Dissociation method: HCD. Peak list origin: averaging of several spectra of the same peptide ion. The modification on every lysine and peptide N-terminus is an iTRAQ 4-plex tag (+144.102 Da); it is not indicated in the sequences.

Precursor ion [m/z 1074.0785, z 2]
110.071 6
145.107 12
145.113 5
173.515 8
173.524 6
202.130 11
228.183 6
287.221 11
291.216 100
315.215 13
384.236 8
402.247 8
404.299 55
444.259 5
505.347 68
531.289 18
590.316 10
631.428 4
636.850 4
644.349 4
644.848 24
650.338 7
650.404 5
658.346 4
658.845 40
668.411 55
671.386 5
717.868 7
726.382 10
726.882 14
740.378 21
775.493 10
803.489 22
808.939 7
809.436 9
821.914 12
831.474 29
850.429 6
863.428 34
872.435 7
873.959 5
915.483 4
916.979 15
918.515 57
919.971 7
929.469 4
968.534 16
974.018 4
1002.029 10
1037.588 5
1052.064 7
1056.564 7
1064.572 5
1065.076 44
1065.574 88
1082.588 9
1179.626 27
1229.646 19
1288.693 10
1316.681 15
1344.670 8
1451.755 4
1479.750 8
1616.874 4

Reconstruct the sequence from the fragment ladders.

A precursor at m/z 1074.0785 with charge 2+ means a neutral mass of 2146.142 Da.

The y series goes from the C-terminus, and its starting value is water plus a proton (19.018):
y1 291.216: +272.198 = K(+144.10)
y2 404.299: +113.083 = L/I
y3 505.347: +101.048 = T
y4 668.411: +163.064 = Y
y5 831.474: +163.063 = Y
y6 968.534: +137.060 = H
y8 1229.646: +261.112 = maybe F + N; order not shown
y9 1344.670: +115.024 = D
y10 1616.874: +272.204 = K(+144.10)
What is left from the last y ion to MH+: 530.28 = an unresolved gap

b series | from N-terminus | start H+ (1.007):
b1 202.130: +201.123 = G with the terminal +144.10
b2 315.215: +113.085 = L/I
b3 402.247: +87.032 = S
b4 531.289: +129.042 = E
b5 803.489: +272.200 = K(+144.10)
b6 918.515: +115.026 = D
b7 1065.574: +147.059 = F
b8 1179.626: +114.052 = N
b9 1316.681: +137.055 = H
b10 1479.750: +163.069 = Y

The peptide comes out as GISEKDFNHYYTLK, calculated mass 2146.142 Da. Note that the steps do not separate L from I.

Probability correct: 99%
Identified fragments: y1+ 291.216 | y2+ 404.299 | y3+ 505.347 | y4+ 668.411 | y5+ 831.474 | y6+ 968.534 | y8+ 1229.646 | y9+ 1344.670 | y10+ 1616.874 | y10++ 808.939 | y12++ 916.979 | b1+ 202.130 | b2+ 315.215 | b3+ 402.247 | b4+ 531.289 | b5+ 803.489 | b6+ 918.515 | b7+ 1065.574 | b8+ 1179.626 | b8++ 590.316 | b9+ 1316.681 | b9++ 658.845 | b10+ 1479.750 | b10++ 740.378 | b11++ 821.914 | b12++ 872.435 | y4-H2O+ 650.404 | y7-H2O+ 1064.572 | b3-H2O+ 384.236 | b9-NH3++ 650.338 | b12-H2O++ 863.428 | b13-H2O++ 919.971 | a2+ 287.221 | a5+ 775.493 | a7+ 1037.588 | a9+ 1288.693 | a10+ 1451.755 | precursor-H2O++ 1065.076 | H immonium 110.071 | tag ion 145.107 | y10++ M+1 809.436